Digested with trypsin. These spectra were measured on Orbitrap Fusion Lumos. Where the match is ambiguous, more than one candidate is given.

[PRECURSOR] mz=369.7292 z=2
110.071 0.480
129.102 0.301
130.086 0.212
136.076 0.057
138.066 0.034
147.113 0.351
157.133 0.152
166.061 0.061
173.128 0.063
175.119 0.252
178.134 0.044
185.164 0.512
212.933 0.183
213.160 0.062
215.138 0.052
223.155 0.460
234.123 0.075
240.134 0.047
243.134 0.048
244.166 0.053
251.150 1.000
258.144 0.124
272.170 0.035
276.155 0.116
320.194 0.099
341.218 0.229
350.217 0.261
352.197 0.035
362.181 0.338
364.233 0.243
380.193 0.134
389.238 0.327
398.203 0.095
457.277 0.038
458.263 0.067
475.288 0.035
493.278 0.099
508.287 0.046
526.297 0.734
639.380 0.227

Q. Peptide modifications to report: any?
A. No, nothing to report.

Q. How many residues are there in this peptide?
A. Number of residues: 7.

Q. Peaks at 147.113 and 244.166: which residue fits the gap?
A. The gap comes to 97.053. The residue that fits is proline (P), residue mass 97.053.

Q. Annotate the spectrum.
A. 147.113 is y1 | 244.166 is y2 | 341.218 is y3 | 526.297 is y5 | 639.380 is y6 | 320.194 is y6++ | 213.160 is b2 | 129.102 is y1-H2O | 130.086 is y1-NH3 | 185.164 is a2 | 380.193 is ANPP internal

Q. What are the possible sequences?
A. VIANPPK, 95%

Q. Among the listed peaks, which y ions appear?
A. y1, y2, y3, y5 and y6.

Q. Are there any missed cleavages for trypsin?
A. There are none.

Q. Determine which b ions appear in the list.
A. b2.

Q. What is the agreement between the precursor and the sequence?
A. The error is +0.4 ppm relative to the theoretical m/z of 369.7291.